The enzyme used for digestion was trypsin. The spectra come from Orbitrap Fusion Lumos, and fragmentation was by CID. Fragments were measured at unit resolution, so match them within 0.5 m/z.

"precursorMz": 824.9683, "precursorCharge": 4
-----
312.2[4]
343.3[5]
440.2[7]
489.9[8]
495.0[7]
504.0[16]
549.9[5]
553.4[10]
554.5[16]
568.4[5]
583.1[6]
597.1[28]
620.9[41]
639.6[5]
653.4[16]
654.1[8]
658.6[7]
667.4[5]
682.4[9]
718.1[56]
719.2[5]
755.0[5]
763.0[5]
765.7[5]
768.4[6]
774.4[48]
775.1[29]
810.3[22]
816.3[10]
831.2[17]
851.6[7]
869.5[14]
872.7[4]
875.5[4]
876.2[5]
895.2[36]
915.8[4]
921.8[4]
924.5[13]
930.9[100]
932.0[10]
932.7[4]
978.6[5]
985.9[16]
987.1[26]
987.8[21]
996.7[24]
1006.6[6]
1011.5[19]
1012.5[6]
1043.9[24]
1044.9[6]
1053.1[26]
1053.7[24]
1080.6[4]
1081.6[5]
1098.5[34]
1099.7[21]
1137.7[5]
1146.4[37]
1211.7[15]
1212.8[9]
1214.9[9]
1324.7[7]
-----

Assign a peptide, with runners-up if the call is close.
[TMT6plex]-IPQVTTHWLEILQALLLSSNQELQHR
Reliability: very high, 99%

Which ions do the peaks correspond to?
y(2)	312.2
y(4)	553.4
y(5)	682.4
y(6)	810.3
y(7)	924.5
y(8)	1011.5
y(9)	1098.5
y(9) 2+	549.9
y(10)	1211.7
y(11)	1324.7
y(13) 2+	755.0
y(15) 2+	875.5
y(17) 2+	996.7
y(18) 2+	1053.1
y(19) 2+	1146.4
y(20) 2+	1214.9
y(25) 3+	985.9
b(1)	343.3
b(3)	568.4
b(4)	667.4
b(5)	768.4
b(6)	869.5
b(7)	1006.6
b(8) 2+	597.1
b(9) 2+	653.4
b(10) 2+	718.1
b(11) 2+	774.4
b(12) 2+	831.2
b(13) 2+	895.2
b(14) 2+	930.9
b(15) 2+	987.1
b(16) 2+	1043.9
y(9)-H2O	1080.6
y(9)-NH3	1081.6
b(6)-H2O	851.6
b(7) 2+ or y(13) 3+	504.0
y(8) isotope	1012.5
y(10) isotope	1212.8